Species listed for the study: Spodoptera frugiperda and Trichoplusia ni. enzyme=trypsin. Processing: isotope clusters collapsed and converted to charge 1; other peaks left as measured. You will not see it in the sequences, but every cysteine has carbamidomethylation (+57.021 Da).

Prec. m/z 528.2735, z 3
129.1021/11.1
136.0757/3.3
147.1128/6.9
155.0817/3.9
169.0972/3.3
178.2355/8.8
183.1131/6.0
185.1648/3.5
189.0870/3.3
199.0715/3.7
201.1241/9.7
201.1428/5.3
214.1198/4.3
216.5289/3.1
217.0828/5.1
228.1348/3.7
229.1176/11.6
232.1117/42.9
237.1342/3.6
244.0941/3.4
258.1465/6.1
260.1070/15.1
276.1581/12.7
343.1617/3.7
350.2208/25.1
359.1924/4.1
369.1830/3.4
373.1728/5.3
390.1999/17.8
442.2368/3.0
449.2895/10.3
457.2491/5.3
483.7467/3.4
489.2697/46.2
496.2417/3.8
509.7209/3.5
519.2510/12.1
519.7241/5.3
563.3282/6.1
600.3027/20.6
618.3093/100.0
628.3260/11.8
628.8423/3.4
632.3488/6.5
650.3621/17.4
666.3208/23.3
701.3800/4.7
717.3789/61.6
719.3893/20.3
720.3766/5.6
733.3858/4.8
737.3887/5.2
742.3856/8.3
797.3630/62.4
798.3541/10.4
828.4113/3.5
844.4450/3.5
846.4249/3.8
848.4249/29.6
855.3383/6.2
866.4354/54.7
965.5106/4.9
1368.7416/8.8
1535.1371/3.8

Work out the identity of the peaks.
mz,ion
147.1128,y1
276.1581,y2
390.1999,y3
489.2697,y4
618.3093,y5
717.3789,y6
359.1924,y6^2
846.4249,y7
742.3856,y14^2
350.2208,b3
449.2895,b4
563.3282,b6
650.3621,b7
737.3887,b8
866.4354,b9
965.5106,b10
129.1021,y1-H2O
258.1465,y2-H2O
373.1728,y3-NH3
600.3027,y5-H2O
828.4113,y7-H2O
632.3488,b7-H2O
719.3893,b8-H2O
848.4249,b9-H2O
185.1648,a2
189.0870,int(SE-CO)
199.0715,int(SE-H2O)
201.1241,int(EV-CO)
214.1198,int(VN)
217.0828,int(SE)
229.1176,int(EV)
237.1342,int(HV)
244.0941,int(NE)
343.1617,int(EVN)

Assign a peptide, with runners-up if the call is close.
VLHVGGSSEVEVNEK
Reliability: near certain